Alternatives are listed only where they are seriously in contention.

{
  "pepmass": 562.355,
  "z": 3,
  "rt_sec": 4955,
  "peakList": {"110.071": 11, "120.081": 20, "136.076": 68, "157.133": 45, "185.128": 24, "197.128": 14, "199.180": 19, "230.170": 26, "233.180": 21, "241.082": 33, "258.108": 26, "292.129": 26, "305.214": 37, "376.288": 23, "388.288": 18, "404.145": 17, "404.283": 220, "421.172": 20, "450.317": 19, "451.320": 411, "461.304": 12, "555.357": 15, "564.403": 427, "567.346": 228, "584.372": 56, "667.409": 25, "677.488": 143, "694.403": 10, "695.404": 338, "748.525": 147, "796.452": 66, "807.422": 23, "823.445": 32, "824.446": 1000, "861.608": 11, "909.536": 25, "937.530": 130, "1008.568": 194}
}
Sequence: (+304.21)-VYQEIAILK(+304.21) (very strong)
Chemical formula: C67[13C]14H135N13[15N]4O20
Theoretical neutral mass: 1684.0420 Da
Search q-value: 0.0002
Precursor neutral mass: 1684.043 Da
Order not shown by the fragments: none
Peaks accounted for: 451.320 = y(1) +K(+304.21), 564.403 = y(2) +L, 677.488 = y(3) +I, 748.525 = y(4) +A, 861.608 = y(5) +I, 404.283 = b(1) +(+304.21)-V, 567.346 = b(2) +Y, 695.404 = b(3) +Q, 824.446 = b(4) +E, 937.530 = b(5) +I, 1008.568 = b(6) +A, 807.422 = b(4)-17, 376.288 = a(1), 667.409 = a(3), 796.452 = a(4), 909.536 = a(5), 157.133 = int IA-28, 185.128 = int IA, 258.108 = int QE, 292.129 = int YQ, 421.172 = int YQE, 136.076 = immonium Y, 305.214 = whole tag

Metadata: The sample was prepared from Rattus norvegicus. Protease for the digest: trypsin. The data come from Q Exactive HF.